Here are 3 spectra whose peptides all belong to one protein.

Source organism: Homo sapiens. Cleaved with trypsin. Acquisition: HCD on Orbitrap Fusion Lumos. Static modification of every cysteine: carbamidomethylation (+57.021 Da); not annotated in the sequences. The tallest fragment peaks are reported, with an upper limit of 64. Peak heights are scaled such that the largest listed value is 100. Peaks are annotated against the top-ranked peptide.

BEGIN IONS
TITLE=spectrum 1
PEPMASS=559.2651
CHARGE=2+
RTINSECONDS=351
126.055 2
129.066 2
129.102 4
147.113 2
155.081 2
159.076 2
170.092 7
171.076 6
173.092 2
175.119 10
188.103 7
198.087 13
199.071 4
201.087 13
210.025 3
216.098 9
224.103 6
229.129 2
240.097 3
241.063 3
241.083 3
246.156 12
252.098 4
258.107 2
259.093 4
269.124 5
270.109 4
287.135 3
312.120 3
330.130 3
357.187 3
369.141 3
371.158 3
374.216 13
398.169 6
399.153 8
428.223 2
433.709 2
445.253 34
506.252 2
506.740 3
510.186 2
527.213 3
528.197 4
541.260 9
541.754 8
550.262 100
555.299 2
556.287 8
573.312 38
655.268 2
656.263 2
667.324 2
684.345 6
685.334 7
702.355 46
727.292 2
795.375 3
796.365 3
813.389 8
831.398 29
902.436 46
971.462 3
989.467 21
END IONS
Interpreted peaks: 175.119: y1 +R, 246.156: y2 +A, 374.216: y3 +Q, 445.253: y4 +A, 573.312: y5 +Q, 702.355: y6 +E, 831.398: y7 +E, 902.436: y8 +A, 989.467: y9 +S, 216.098: b2 +QS, 287.135: b3 +A, 229.129: y2-NH3, 357.187: y3-NH3, 428.223: y4-NH3, 556.287: y5-NH3, 684.345: y6-H2O, 685.334: y6-NH3, 813.389: y7-H2O, 971.462: y9-H2O, 198.087: b2-H2O, 199.071: b2-NH3, 269.124: b3-H2O, 270.109: b3-NH3, 398.169: b4-H2O, 399.153: b4-NH3, 527.213: b5-H2O, 528.197: b5-NH3, 655.268: b6-H2O, 727.292: b7-NH3, 188.103: a2, 550.262: precursor-H2O^2, 159.076: internal SA, 173.092: internal AE-CO, 201.087: internal AE, 240.097: internal EQ-H2O, 241.083: internal EE-H2O, 258.107: internal EQ, 259.093: internal EE, 312.120: internal AEE-H2O, 330.130: internal AEE
Likeliest peptide: QSAEEQAQAR [99%]

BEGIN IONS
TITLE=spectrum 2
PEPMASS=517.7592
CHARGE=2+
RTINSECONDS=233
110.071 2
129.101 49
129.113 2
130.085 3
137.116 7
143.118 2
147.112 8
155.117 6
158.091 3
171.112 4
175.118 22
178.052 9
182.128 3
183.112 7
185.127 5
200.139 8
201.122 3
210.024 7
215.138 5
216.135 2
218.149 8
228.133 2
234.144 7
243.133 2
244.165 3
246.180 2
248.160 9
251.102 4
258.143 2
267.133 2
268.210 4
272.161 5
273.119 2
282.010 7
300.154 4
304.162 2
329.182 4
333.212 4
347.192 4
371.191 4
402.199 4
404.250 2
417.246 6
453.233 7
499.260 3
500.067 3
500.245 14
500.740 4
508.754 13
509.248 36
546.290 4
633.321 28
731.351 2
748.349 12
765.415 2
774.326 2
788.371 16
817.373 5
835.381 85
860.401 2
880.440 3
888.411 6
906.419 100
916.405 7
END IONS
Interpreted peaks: 175.118: y1 +R, 304.162: y2 +E, 417.246: y3 +L, 546.290: y4 +E, 633.321: y5 +S, 748.349: y6 +D, 835.381: y7 +S, 906.419: y8 +A, 200.139: b2 +KA, 402.199: b4 +SD, 731.351: b7 +SEL, 860.401: b8 +E, 158.091: y1-NH3, 817.373: y7-H2O, 888.411: y8-H2O, 182.128: b2-H2O, 183.112: b2-NH3, 508.754: precursor-H2O^2, 509.248: precursor-NH3^2, 215.138: internal EL-CO, 243.133: internal EL, 129.113: R immonium
Likeliest peptide: KASDSELER [99%]

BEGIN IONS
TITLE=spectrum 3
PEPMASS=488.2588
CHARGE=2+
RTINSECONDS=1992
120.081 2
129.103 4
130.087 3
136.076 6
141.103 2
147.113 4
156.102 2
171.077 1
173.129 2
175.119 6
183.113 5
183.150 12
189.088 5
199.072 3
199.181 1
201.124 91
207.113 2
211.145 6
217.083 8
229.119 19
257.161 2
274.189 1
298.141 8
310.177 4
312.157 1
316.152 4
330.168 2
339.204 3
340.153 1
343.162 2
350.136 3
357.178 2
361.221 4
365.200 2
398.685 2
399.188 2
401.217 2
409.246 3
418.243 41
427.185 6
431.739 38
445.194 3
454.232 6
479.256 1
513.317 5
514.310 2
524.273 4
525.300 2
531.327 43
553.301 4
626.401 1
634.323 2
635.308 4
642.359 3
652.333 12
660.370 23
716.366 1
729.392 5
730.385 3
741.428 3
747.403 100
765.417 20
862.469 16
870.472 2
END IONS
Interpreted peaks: 175.119: y1 +R, 274.189: y2 +V, 361.221: y3 +S, 418.243: y4 +G, 531.327: y5 +L, 660.370: y6 +E, 747.403: y7 +S, 229.119: b2 +DL, 316.152: b3 +S, 445.194: b4 +E, 257.161: y2-NH3, 401.217: y4-NH3, 513.317: y5-H2O, 642.359: y6-H2O, 729.392: y7-H2O, 365.200: y7-H2O^2, 298.141: b3-H2O, 427.185: b4-H2O, 201.124: a2, 479.256: precursor-H2O^2, 189.088: internal SE-CO, 199.072: internal SE-H2O, 217.083: internal SE, 312.157: internal LSE-H2O, 330.168: internal LSE
Likeliest peptide: DLSELGSVR [99%]

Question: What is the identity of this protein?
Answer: Plectin (PLEC, Q15149).